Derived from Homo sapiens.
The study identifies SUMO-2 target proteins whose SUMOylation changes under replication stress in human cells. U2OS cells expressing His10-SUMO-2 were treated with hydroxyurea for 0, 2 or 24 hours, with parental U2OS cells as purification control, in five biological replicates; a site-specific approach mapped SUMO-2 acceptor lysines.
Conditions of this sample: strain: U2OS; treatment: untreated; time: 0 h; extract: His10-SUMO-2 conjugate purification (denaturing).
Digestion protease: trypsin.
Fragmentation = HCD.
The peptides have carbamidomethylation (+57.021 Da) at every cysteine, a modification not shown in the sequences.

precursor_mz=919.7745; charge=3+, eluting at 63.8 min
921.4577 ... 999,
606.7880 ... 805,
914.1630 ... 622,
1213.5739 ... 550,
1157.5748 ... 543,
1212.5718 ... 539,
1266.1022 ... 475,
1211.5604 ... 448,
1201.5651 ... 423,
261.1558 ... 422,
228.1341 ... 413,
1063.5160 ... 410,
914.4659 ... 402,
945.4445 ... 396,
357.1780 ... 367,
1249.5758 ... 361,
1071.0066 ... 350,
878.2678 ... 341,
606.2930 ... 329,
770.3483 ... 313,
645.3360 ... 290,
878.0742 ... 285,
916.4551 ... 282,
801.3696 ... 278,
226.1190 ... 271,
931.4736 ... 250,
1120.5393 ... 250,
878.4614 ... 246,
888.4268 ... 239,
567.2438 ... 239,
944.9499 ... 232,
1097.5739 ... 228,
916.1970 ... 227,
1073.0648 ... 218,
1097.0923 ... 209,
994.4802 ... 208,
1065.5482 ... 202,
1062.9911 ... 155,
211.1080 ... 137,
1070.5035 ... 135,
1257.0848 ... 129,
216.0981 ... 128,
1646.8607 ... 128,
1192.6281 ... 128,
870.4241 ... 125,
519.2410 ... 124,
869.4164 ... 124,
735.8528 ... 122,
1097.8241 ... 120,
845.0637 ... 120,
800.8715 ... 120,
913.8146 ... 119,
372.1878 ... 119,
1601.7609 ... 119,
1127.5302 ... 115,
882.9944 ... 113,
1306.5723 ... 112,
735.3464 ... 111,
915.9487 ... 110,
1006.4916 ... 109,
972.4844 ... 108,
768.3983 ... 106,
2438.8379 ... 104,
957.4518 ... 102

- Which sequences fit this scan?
  VQEFEHVNGRWSMPELAEVEENK
Confidence: firm

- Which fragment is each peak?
  1157.5748	y10
261.1558	y2
228.1341	b2
945.4445	y16^2 M+1
357.1780	b3
770.3483	b6
801.3696	y7-17
931.4736	y8
944.9499	y16^2
994.4802	y17^2
211.1080	b2-17
1070.5035	b18^2
1257.0848	y21-17^2
870.4241	b7 M+1
519.2410	y4
869.4164	b7
735.8528	b12^2 M+1
800.8715	b13^2
372.1878	y3-18
1127.5302	y19^2
735.3464	b12^2

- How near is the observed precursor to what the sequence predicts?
  Calc. m/z 919.7694, error +5.5 ppm.

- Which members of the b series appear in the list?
  b2, b3, b6, b7, b12, b13 and b18.